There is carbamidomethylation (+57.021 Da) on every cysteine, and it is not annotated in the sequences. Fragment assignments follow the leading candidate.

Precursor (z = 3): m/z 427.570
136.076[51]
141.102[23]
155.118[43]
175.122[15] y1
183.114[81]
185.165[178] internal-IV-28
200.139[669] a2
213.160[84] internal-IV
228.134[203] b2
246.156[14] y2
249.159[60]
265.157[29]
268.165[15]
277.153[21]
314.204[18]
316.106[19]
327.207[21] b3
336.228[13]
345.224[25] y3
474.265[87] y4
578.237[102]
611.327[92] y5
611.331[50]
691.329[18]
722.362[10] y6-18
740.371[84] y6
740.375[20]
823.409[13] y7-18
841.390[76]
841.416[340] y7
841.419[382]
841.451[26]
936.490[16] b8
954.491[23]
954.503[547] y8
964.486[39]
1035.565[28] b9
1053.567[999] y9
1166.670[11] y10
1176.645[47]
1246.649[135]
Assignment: NIVITEHEVAR
Reliability: almost certain
Runners-up: none close
Modified residues: none
Calculated monoisotopic mass: 1279.6884 Da
Matched intensity: 73%
Cleavages seen: 10 of 10
Protein: Semenogelin-2 (SEMG2, P0C7A5)
Position in protein: 554-564
Organism: Pongo pygmaeus
Measured neutral mass: 1279.688 Da
Residues the ladder does not order: none

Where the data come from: Species listed for the study: Pan troglodytes and Pongo pygmaeus. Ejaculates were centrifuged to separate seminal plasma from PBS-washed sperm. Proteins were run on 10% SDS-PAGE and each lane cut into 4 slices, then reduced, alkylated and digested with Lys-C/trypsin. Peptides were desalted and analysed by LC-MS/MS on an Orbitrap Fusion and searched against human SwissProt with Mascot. Recorded for this sample: material: seminal plasma. Proteolysis was carried out with trypsin. The experiment used Orbitrap Fusion as its mass spectrometer.